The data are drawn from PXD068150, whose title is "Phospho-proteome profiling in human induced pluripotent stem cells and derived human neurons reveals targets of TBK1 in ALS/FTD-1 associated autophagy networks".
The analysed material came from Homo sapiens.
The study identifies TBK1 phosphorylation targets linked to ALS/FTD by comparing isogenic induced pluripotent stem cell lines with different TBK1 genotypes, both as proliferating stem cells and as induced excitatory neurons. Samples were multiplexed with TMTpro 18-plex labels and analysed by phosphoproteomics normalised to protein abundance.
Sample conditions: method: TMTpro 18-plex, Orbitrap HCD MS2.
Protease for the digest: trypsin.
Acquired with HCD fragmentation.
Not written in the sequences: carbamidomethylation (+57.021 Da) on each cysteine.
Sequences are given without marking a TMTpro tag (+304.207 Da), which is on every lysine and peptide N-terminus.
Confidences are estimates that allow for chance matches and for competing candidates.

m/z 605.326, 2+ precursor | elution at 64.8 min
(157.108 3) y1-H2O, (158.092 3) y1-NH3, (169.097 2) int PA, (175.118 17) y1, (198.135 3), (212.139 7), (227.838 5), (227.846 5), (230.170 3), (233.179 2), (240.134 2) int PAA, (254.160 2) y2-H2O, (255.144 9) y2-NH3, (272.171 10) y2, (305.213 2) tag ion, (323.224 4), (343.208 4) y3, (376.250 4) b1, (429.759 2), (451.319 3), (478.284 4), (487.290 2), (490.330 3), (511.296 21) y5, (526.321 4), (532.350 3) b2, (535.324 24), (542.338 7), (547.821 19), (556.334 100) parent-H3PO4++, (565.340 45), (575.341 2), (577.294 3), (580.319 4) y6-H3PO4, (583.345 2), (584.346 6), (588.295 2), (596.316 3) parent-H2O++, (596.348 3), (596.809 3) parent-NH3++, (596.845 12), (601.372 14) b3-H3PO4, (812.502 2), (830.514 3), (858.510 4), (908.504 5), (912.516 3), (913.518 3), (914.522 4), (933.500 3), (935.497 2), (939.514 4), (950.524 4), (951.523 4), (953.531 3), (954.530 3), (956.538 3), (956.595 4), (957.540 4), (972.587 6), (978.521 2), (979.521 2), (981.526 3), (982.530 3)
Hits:
#1 ARS[Phospho]PAAPR | 99%
Backbone bonds with an ion: 6 of 7
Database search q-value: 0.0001
Order taken from the database: P4-A5